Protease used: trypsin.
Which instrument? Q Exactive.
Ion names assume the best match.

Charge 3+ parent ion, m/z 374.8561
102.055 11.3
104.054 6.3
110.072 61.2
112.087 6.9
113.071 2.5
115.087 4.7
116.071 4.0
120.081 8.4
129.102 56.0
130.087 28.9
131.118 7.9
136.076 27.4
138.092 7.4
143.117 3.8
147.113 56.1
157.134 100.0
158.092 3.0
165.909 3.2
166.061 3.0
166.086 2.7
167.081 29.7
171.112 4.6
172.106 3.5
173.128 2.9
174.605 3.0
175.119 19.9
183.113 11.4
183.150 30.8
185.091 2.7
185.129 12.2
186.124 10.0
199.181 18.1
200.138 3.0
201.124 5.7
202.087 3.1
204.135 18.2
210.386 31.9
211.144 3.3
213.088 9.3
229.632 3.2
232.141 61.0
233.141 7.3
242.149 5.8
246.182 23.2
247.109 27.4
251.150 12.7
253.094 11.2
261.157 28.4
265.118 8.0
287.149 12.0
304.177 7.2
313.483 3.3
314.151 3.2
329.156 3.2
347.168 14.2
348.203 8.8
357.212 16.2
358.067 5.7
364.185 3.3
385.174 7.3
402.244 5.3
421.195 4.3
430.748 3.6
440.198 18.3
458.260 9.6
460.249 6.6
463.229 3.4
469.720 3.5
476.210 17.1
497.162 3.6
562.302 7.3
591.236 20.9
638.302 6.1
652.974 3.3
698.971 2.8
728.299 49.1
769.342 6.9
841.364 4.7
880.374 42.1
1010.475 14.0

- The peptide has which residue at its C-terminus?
  Arginine, symbol R.

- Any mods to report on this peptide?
  Yes, this peptide has deamidation on N8.

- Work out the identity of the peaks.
  y1 +R	175.119
y2 +G	232.141
y3 +N[Deamidated]	347.168
y4 +E	476.210
y5 +D	591.236
y6 +H	728.299
y7^2 +L	421.195
y8^2 +P	469.720
y8^3	313.483
b2 +AI	185.129
y1-NH3	158.092
y3-H2O	329.156
a2	157.134
internal-PLH	348.203
internal-PLHD	463.229
internal-HDEN[Deamidated]	497.162
imm(E)	102.055
imm(H)	110.072
imm(R-NH3)	112.087

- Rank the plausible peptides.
  1. AIPLHDEN[Deamidated]GR, probability 99%